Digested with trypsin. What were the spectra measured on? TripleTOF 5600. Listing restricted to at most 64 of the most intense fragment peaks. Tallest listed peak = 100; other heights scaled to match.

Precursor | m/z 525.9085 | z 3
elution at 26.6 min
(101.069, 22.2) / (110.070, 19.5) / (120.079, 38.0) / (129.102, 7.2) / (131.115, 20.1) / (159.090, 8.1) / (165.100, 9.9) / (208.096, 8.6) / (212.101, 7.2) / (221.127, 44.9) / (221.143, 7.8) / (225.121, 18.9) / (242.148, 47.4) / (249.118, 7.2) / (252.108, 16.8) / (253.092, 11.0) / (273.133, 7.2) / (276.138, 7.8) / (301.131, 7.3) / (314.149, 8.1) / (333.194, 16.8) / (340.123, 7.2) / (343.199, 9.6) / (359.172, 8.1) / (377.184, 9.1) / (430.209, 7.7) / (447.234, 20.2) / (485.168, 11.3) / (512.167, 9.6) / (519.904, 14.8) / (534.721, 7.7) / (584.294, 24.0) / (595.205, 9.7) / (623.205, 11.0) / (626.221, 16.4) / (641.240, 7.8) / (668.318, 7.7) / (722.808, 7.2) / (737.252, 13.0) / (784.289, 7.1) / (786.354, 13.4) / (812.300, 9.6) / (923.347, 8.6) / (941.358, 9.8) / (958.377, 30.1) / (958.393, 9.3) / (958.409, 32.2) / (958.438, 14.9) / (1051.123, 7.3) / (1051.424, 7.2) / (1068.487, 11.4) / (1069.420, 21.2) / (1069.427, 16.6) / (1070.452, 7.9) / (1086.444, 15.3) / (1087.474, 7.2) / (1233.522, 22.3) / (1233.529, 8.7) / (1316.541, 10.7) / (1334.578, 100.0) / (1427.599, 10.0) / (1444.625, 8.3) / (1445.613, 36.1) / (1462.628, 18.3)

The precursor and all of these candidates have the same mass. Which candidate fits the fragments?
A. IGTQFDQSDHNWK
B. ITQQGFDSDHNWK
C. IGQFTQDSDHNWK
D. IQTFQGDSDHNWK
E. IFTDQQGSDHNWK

Option D: IQTFQGDSDHNWK. b and y ions that find a matching peak: 5 for A, 7 for B, 5 for C, 11 for D and 5 for E.

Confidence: very high, 99%
Interpreted peaks: y2+ 333.194 | y3+ 447.234 | y4+ 584.294 | y6+ 786.354 | y8+ 958.409 | y9+ 1086.444 | y10+ 1233.529 | y11+ 1334.578 | y12+ 1462.628 | b2+ 242.148 | b3+ 343.199 | y1-H2O+ 129.102 | y3-NH3+ 430.209 | y8-NH3+ 941.358 | y9-NH3+ 1069.427 | y9-H2O++ 534.721 | y11-H2O+ 1316.541 | y12-H2O+ 1444.625 | y12-NH3+ 1445.613 | y12-H2O++ 722.808 | b2-NH3+ 225.121 | parent-H2O+++ 519.904 | internal HN 252.108 | internal DH 253.092 | internal NW-CO 273.133 | internal NW 301.131 | internal SDH 340.123 | internal QTF-H2O 359.172 | internal QTF 377.184 | imm(H) 110.070 | imm(F) 120.079 | imm(W) 159.090